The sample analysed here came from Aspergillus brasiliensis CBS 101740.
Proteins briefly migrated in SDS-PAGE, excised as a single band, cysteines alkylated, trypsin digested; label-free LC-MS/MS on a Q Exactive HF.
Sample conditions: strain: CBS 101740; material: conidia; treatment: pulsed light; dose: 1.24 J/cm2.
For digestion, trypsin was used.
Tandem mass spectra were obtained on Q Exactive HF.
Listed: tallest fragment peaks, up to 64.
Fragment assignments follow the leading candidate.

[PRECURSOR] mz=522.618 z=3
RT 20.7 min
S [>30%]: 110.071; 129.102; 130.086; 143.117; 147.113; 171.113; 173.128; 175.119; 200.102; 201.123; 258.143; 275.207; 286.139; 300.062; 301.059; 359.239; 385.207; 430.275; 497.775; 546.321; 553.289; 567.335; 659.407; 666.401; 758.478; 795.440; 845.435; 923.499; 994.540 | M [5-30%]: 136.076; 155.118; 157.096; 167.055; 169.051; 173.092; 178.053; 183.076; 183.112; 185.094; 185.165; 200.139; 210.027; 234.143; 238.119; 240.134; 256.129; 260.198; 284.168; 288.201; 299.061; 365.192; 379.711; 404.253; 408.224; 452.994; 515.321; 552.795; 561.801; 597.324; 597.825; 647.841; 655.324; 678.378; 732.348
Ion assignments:
y1	175.119
y2	288.201
y3	359.239
y4	430.275
y5	567.335
y5²⁺	284.168
y6	666.401
y7	795.440
y8	923.499
y9	994.540
y9²⁺	497.775
y10²⁺	561.801
y11²⁺	597.324
y12²⁺	647.841
b2	171.113
y10-H2O²⁺	552.795
y10-NH3²⁺	553.289
a2	143.117
H immonium	110.071
Ranking:
1. VATTAQAQEVHAAIR - 0.99
PTMs: none
Monoisotopic mass: 1564.8322 Da
Intensity explained: 32%
Cleavages seen: 13 of 14
Protein match: Triosephosphate isomerase (ASPBRDRAFT_165916, A0A1L9UZR2)
Measured neutral mass: 1564.832 Da